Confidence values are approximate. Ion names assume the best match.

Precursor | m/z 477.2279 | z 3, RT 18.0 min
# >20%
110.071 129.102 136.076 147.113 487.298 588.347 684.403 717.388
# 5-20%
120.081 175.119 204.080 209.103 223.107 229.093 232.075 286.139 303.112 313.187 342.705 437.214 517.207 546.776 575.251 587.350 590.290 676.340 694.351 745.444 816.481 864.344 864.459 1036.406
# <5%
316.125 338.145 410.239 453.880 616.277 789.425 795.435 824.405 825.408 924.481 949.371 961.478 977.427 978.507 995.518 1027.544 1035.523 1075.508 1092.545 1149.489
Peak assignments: 175.12 [y1] | 487.30 [y4] | 588.35 [y5] | 717.39 [y6] | 864.46 [y7] | 978.51 [y8] | 1035.52 [y9] | 1092.55 [y10] | 546.78 [y10++] | 590.29 [y11++] | 961.48 [y8-NH3] | 1075.51 [y10-NH3] | 223.11 [a2] | 229.09 [internal-GGN] | 286.14 [internal-TPS] | 313.19 [internal-PSK] | 316.13 [internal-SGGN] | 120.08 [Imm-F] | 136.08 [Imm-Y]
Best hit: YSSGGNFETPSKR
Chance of being right: 99%
Formula: C61H92N18O22; Calculated monoisotopic mass: 1428.6634 Da; Precursor error: -1.0 ppm; Intensity explained: 45%; Bonds covered: 9 of 12; Protein match: Occludin (OCLN, Q16625); Precursor neutral mass: 1428.662 Da; Stretches of unproven order: Y1-S2, P10-K12

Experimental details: Taxon: Homo sapiens. Proteolytic enzyme: trypsin. MS/MS fragmentation: HCD.